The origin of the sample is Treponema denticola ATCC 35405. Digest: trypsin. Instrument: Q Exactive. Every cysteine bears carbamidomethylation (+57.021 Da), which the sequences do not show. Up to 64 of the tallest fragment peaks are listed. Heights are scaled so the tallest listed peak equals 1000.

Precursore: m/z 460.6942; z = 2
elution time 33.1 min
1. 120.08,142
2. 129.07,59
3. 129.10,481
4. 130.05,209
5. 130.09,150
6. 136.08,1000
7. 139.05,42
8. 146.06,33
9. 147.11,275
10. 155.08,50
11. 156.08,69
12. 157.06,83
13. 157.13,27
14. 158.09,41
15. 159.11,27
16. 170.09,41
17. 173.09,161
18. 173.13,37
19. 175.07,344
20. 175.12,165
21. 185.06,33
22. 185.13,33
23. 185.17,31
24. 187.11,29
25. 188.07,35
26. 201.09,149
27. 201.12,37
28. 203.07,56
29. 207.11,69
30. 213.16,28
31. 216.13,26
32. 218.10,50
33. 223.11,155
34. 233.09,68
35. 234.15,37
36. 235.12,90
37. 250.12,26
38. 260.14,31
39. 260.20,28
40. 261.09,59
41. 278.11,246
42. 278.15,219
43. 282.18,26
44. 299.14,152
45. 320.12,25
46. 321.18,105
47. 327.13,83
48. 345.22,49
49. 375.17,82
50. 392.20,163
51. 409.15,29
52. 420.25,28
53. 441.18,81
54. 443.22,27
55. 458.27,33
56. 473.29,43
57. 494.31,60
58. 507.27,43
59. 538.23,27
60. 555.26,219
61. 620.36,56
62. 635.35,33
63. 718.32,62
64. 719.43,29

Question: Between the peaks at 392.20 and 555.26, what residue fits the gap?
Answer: The residue matching the gap of 163.06 is tyrosine (Y), residue mass 163.06.

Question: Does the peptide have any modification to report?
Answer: No.

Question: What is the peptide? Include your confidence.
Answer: DSYYNMK 99%

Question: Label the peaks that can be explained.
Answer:
129.10,y1-H2O
130.09,y1-NH3
136.08,immonium Y
147.11,y1
175.07,a2
185.06,b2-H2O
203.07,b2
250.12,internal-YN-CO
260.14,y2-H2O
278.11,internal-YN
278.15,y2
299.14,internal-YY-CO
327.13,internal-YY
375.17,y3-NH3
392.20,y3
409.15,internal-YNM
441.18,internal-YYN
538.23,y4-NH3
555.26,y4

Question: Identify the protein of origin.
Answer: Peptidase T (pepT, Q73P74), residues 312 to 318.